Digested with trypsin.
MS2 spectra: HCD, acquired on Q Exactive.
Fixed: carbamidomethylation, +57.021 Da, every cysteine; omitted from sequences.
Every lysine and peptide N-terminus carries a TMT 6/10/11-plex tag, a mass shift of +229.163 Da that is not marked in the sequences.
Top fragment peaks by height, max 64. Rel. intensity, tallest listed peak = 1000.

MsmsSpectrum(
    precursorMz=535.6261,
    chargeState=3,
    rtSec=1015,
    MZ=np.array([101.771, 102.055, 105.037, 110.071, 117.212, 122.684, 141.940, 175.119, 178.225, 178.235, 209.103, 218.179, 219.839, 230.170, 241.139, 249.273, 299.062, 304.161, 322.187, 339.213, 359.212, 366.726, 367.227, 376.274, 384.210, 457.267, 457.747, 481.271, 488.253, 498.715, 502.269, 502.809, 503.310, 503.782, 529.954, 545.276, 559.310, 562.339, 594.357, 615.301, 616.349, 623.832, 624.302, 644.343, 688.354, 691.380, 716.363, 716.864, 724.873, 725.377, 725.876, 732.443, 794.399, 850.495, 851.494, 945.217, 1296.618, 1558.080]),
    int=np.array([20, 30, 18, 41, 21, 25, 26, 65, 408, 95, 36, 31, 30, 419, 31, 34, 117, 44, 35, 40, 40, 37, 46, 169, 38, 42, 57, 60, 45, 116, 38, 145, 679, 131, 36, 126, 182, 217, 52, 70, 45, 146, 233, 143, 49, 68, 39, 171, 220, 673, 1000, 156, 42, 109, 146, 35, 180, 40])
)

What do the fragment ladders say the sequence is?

A precursor at m/z 535.6261 with charge 3+ means a neutral mass of 1603.856 Da.

We read the y series from the C-terminus, starting from water plus a proton (19.018):
y1 376.274: +357.256 = K(+229.16)
y? 562.339: +186.065 = perhaps W, or A + D, or E + G (order unknown)
y? 691.380: +129.041 = E
The last y ion falls 913.48 short of MH+, which corresponds to a gap, left open

b series, N-terminal residue first, counted from a proton (1.007):
b1 359.212: +358.205 = E with the terminal +229.16
b2 488.253: +129.041 = E
b3 545.276: +57.023 = G
b4 644.343: +99.067 = V

Between the cleavages of b 644.343 and y 691.380, by the precursor mass: 270.15 = perhaps N + R (order unknown)

Combined: EEGV(270.15 Da)E(186.065 Da)K. These steps give only the mass of each gap.

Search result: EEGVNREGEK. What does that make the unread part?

Gap 270.15 -> NR (270.144)
Gap 186.065 -> GE (186.064)
Calculated mass 1603.857 Da; observed 1603.856 Da.

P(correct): 99%
Peak annotations:
mz,ion
102.055,imm(E)
230.170,cleaved tag
359.212,b(1)
376.274,y(1)
457.747,b(6)++
481.271,y(6)++
488.253,b(2)
529.954,precursor-NH3+++
545.276,b(3)
559.310,y(8)++
562.339,y(3)
615.301,b(9)++
616.349,a(4)
623.832,y(9)++
644.343,b(4)
691.380,y(4)